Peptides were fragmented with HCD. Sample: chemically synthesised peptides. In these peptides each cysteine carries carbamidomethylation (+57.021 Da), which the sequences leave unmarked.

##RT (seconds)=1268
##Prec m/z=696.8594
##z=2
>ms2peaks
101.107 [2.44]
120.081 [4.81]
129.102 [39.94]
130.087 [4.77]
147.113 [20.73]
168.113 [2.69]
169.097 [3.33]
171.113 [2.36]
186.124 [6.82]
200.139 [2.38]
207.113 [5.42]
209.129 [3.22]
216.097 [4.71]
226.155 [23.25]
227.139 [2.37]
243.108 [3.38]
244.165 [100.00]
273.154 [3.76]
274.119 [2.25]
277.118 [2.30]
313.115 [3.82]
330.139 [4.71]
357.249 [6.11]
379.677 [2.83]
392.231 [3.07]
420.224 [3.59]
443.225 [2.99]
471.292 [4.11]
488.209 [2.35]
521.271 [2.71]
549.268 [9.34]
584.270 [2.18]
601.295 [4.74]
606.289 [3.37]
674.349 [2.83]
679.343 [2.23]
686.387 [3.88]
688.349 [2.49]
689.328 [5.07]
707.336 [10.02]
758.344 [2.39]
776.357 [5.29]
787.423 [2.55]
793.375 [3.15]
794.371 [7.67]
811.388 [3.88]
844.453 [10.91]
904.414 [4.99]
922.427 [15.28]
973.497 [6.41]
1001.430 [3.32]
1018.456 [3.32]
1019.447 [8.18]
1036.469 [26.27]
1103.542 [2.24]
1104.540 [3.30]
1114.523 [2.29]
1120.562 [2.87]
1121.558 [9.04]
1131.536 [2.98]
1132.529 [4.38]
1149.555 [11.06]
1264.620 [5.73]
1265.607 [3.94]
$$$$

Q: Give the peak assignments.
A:
- 147.113: y1 +K
- 244.165: y2 +P
- 357.249: y3 +L
- 471.292: y4 +N
- 686.387: y6 +SQ
- 787.423: y7 +T
- 844.453: y8 +G
- 973.497: y9 +E
- 1120.562: y10 +F
- 1264.620: y12 +GS
- 186.124: b2 +KG
- 273.154: b3 +S
- 420.224: b4 +F
- 549.268: b5 +E
- 606.289: b6 +G
- 707.336: b7 +T
- 794.371: b8 +S
- 922.427: b9 +Q
- 1036.469: b10 +N
- 1149.555: b11 +L
- 129.102: y1-H2O
- 130.087: y1-NH3
- 226.155: y2-H2O
- 227.139: y2-NH3
- 1103.542: y10-NH3
- 168.113: b2-H2O
- 169.097: b2-NH3
- 689.328: b7-H2O
- 776.357: b8-H2O
- 904.414: b9-H2O
- 1018.456: b10-H2O
- 1019.447: b10-NH3
- 1131.536: b11-H2O
- 1132.529: b11-NH3
- 101.107: a1
- 392.231: a4
- 521.271: a5
- 679.343: a7
- 1121.558: a11
- 688.349: precursor-NH3(2+)
- 216.097: internal-SQ
- 243.108: internal-QN
- 277.118: internal-FE
- 330.139: internal-SQN
- 443.225: internal-SQNL
- 120.081: immonium F

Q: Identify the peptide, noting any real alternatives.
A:
1. KGSFEGTSQNLPK, 99%